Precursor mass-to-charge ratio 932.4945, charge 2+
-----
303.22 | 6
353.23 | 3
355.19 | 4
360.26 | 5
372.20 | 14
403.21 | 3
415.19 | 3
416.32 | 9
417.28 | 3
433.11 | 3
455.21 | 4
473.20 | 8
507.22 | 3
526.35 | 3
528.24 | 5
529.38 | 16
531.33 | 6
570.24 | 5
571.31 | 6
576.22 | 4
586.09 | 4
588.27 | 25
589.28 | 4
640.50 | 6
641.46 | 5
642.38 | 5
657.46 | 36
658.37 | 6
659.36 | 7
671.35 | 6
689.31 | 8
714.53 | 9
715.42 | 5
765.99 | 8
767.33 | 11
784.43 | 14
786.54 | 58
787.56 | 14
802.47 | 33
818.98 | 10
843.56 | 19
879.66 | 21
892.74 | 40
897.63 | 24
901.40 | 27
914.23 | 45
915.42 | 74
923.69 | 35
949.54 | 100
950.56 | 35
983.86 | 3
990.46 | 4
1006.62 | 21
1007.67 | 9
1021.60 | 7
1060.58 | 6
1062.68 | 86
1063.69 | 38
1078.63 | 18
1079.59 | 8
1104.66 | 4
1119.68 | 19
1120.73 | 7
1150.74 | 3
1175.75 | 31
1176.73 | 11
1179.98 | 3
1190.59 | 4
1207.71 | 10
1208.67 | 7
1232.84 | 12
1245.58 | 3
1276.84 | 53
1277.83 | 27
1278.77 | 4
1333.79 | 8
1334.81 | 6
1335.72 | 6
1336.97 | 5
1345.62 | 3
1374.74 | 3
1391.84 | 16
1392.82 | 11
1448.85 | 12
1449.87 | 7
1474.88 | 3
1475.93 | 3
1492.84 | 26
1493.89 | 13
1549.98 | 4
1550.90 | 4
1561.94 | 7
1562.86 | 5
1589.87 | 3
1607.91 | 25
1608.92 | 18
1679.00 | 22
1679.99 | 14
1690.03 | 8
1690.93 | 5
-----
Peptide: [+57.0215]-KADTDTLLYEQIIQR (confidence 0.80); K[+57.0215]ADTDTLLYEQIIQR (confidence 0.10)
Annotation for the first candidate:
949.54 → y7
1062.68 → y8
915.42 → b8
786.54 → y6
1276.84 → y10
1063.69 → y8 13C
657.46 → y5
950.56 → y7 13C
923.69 → precursor-H2O 2+
802.47 → b7
1175.75 → y9
1277.83 → y10 13C
1492.84 → y12
588.27 → b5
1607.91 → y13
897.63 → b8-H2O
1679.00 → y14
1078.63 → b9
1608.92 → y13 13C
1391.84 → y11
529.38 → y4
787.56 → y6 13C
784.43 → b7-H2O
372.20 → b3
1679.99 → y14 13C
1493.89 → y12 13C
1448.85 → b12
1392.82 → y11 13C
1176.73 → y9 13C
1207.71 → b10
416.32 → y3
473.20 → b4
1690.03 → b14
689.31 → b6
1079.59 → b9 13C
1449.87 → b12 13C
1208.67 → b10 13C
1561.94 → b13
571.31 → b5-NH3
640.50 → y5-NH3
303.22 → y2
1335.72 → b11
671.35 → b6-H2O
1060.58 → b9-H2O
658.37 → y5 13C
1690.93 → b14 13C
570.24 → b5-H2O
1562.86 → b13 13C
455.21 → b4-H2O
589.28 → b5 13C
355.19 → b3-NH3
1190.59 → b10-NH3
417.28 → y3 13C
1589.87 → y13-H2O
1374.74 → y11-NH3
1475.93 → y12-NH3
1474.88 → y12-H2O

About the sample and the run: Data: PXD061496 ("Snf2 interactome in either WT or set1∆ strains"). The biological source of the sample is Saccharomyces cerevisiae. Experimental condition: material: Snf2-GFP affinity purification; extract: GFP nanobody pull-down, in-gel trypsin digest. The protein sample was treated with trypsin for digestion. Spectrometer: Orbitrap Fusion. Fragments were measured at unit resolution, so match them within 0.5 m/z.